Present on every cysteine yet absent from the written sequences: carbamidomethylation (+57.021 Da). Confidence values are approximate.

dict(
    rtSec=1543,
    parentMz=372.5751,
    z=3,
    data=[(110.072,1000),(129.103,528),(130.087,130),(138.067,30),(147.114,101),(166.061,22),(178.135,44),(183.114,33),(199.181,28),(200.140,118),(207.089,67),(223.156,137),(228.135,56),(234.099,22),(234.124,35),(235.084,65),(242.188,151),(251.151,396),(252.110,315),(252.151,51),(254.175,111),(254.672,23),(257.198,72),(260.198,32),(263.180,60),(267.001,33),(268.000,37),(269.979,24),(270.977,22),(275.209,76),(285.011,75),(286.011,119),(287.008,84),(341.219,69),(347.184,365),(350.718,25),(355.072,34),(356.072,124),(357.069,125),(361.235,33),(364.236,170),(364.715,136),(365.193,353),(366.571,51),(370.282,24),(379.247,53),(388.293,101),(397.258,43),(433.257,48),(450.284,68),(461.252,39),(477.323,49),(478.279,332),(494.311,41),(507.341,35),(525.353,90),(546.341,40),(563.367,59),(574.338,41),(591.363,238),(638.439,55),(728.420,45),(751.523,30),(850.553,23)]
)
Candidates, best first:
1. HNLLLHLKK | 0.99
Error: +5.3 ppm | Protein: Endoribonuclease LACTB2 (LACTB2, Q53H82)
Fragment annotation: immonium H at 110.072, y1-H2O at 129.103, int. LH at 251.151, b3-H2O at 347.184, b3 at 365.193, b4 at 478.279, b2 at 252.110, b5 at 591.363, int. LLH at 364.236, int. LK at 242.188, int. LH-CO at 223.156, b6(2+) at 364.715, y1-NH3 at 130.087, int. NL-CO at 200.140, y3 at 388.293, y1 at 147.114, y4 at 525.353, y2 at 275.209, y2-H2O at 257.198, int. NLL at 341.219, a4 at 450.284, b2-NH3 at 235.084, y4(2+) at 263.180, a5 at 563.367, int. NL at 228.135, y5 at 638.439, int. HLK at 379.247, prec-H2O(3+) at 366.571, int. LLLH at 477.323, b6 at 728.420, b5-NH3 at 574.338, b4-NH3 at 461.252, y4-H2O at 507.341, y6 at 751.523, y3-H2O at 370.282, b2-H2O at 234.099

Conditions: The sample was obtained from Homo sapiens. Peptides were generated by digestion with trypsin. How were the ions fragmented? By HCD.